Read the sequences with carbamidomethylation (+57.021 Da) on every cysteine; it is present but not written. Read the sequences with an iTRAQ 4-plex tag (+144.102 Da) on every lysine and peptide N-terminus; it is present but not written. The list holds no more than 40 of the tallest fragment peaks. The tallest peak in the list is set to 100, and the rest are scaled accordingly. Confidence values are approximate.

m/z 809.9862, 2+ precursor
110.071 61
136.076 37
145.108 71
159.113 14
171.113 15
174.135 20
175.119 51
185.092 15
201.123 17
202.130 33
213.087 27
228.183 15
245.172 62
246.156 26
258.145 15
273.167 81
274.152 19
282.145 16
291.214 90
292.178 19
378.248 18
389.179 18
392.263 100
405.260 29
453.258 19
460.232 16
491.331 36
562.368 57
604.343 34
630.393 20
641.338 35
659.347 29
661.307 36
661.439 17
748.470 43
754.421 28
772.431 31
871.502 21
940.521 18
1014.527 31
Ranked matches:
1. GAPTTSLVSVAVTK [high]
Modifications: only the fixed ones | Chemical formula: C66[13C]6H127N17[15N]2O22 | Error: +2.1 ppm | Backbone bonds with an ion: 10 of 13 | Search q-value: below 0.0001 | Order not shown by the fragments: P3-S6
Peak annotations:
y2 392.26
y1 291.21
b2 273.17
whole tag 145.11
a2 245.17
y4 562.37
y6 748.47
y3 491.33
b6-H2O 641.34
b1 202.13
b7 772.43
b6 659.35
b7-H2O 754.42
b8 871.50
a1 174.14
b4-H2O 453.26
b9-H2O 940.52
int SL 201.12
y5 661.44
int SVA 258.15
int VA 171.11

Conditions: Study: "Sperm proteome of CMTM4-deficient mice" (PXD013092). Species sampled: Mus musculus. Recorded for this sample: material: sperm; itraq mix: Cmtm4 knockout and wild type. Proteins were digested with trypsin. Acquisition instrument: Q Exactive.